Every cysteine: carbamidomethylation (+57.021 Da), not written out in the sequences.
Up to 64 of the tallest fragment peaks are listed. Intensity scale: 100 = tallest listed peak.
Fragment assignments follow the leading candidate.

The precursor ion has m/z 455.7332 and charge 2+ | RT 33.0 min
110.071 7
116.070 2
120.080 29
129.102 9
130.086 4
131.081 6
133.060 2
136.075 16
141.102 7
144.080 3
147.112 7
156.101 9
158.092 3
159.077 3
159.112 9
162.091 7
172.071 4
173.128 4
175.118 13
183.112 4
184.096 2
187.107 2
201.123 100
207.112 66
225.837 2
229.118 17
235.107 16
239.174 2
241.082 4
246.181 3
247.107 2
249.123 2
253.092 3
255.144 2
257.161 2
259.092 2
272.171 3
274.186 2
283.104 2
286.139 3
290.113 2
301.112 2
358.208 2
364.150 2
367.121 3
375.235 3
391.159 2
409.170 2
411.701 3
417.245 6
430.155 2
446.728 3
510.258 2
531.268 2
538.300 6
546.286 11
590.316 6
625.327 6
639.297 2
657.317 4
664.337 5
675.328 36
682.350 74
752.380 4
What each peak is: 175.118 y1+, 274.186 y2+, 375.235 y3+, 538.300 y4+, 625.327 y5+, 682.350 y6+, 229.118 b2+, 286.139 b3+, 158.092 y1-NH3+, 257.161 y2-NH3+, 358.208 y3-NH3+, 664.337 y6-H2O+, 201.123 a2+, 446.728 prec-H2O++, 409.170 int GSYT, 136.075 immonium Y
Best match: DIGSYTVR
Certainty: 99%
Modifications: none | Chemical formula: C39H63N11O14 | Calculated mass: 909.4556 Da | Precursor mass error: -4.1 ppm | Explained intensity: 45% | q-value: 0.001 | Protein match: Actin-like protein 6A (ACTL6A, O96019) | Peptide ends: one end was not made by the enzyme

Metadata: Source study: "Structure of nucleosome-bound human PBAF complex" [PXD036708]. Source organism: Homo sapiens. Sample conditions: strain: Expi293F; material: purified recombinant PBAF complex bound to acetylated nucleosome; treatment: DSS cross-linking with ADP-BeF3. The sample was digested using trypsin. Instrument: Q Exactive, HCD.